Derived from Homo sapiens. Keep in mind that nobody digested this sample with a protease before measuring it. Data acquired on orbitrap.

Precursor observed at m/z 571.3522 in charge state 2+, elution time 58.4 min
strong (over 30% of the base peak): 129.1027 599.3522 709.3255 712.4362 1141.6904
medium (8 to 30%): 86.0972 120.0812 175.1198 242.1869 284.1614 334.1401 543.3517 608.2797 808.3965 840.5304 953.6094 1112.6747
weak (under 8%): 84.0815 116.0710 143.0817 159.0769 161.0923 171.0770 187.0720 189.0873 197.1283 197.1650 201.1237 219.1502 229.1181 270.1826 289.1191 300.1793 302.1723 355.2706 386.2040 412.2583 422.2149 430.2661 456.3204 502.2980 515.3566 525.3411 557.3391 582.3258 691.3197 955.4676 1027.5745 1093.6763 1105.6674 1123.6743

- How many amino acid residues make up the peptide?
  Number of residues: 10.

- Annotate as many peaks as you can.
  y1 +R	175.1198
y4 +VVE	502.2980
y5 +P	599.3522
y5²⁺	300.1793
y6 +I	712.4362
y7 +K	840.5304
y8 +L	953.6094
b2 +ST	189.0873
b3 +L	302.1723
b4 +K	430.2661
b5 +I	543.3517
y3-NH3	386.2040
y5-NH3	582.3258
b2-H2O	171.0770
b3-H2O	284.1614
b4-H2O	412.2583
b5-H2O	525.3411
a2	161.0923
a5	515.3566
parent	1141.6904
internal-PV	197.1283
internal-VE-CO	201.1237
internal-VE	229.1181
internal-LK	242.1869
internal-LKI	355.2706
internal-TLKI	456.3204
immonium K-NH3	84.0815
immonium L/I	86.0972

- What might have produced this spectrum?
  STLKIPVVER 0.99